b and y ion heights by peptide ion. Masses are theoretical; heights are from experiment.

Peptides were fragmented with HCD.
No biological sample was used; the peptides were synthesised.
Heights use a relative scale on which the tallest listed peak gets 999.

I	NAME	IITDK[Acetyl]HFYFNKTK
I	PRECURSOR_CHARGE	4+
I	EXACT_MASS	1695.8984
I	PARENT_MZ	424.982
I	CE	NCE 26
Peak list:
pk 126.090 100 = y3 3+
pk 147.113 80 = y1
pk 227.175 170 = b2
pk 248.160 110 = y2
pk 376.255 60 = y3
pk 400.719 20 = y6 2+
pk 418.893 190 = y9 3+
pk 457.235 40 = y10 3+
pk 474.253 140 = y7 2+
pk 490.298 170 = y4
pk 490.917 999 = y11 3+
pk 528.612 190 = y12 3+
pk 542.782 190 = y8 2+
pk 627.835 480 = y9 2+
pk 637.367 250 = y5
pk 685.349 819 = y10 2+
pk 735.872 959 = y11 2+
pk 800.430 180 = y6
pk 947.499 130 = y7
pk 1084.557 60 = y8

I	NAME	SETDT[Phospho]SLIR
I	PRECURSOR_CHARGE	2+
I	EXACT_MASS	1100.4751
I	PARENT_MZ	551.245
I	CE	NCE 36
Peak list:
pk 175.119 649 = y1
pk 217.082 999 = b2
pk 288.203 360 = y2
pk 318.130 60 = b3
pk 401.287 290 = y3
pk 488.319 619 = y4
pk 784.360 80 = y6
pk 885.408 200 = y7

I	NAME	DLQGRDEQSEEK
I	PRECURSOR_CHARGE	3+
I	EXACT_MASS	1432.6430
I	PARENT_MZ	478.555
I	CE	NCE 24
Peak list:
pk 147.113 20 = y1
pk 229.118 130 = b2
pk 276.155 40 = y2
pk 357.177 20 = b3
pk 492.230 40 = y4
pk 539.244 559 = y9 2+
pk 603.273 999 = y10 2+
pk 620.289 20 = y5

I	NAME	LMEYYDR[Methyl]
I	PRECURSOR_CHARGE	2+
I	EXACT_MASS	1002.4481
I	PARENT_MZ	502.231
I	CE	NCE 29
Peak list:
pk 189.135 130 = y1
pk 245.132 160 = b2
pk 304.162 40 = y2
pk 374.174 40 = b3
pk 445.689 10 = y6 2+
pk 467.225 150 = y3
pk 630.288 380 = y4
pk 759.331 999 = y5
pk 890.371 310 = y6